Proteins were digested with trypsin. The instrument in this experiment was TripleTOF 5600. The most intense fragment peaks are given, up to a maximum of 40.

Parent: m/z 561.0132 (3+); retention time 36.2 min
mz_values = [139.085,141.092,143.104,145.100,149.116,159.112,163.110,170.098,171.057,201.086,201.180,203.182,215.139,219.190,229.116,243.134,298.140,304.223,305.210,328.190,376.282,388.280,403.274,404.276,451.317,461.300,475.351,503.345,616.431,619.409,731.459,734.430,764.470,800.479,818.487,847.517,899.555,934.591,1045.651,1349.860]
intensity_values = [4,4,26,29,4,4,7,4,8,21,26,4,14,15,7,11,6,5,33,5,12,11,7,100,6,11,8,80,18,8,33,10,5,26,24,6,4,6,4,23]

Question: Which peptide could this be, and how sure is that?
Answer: [iTRAQ8plex]-VVLDSVK[iTRAQ8plex]LEA (0.99)

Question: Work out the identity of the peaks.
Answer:
- b1, 404.276
- b2, 503.345
- b4, 731.459
- tag ion, 305.210
- b5-H2O, 800.479
- b5, 818.487
- b7, 1349.860
- y2-H2O, 201.086
- b3, 616.431
- int LE-CO, 215.139
- a1, 376.282
- int LE, 243.134
- int DSVK[iTRAQ8plex], 734.430
- a2, 475.351
- int LD, 229.116
- y4, 764.470
- b6-H2O, 899.555

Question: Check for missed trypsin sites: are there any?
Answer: Yes, 1: after K7.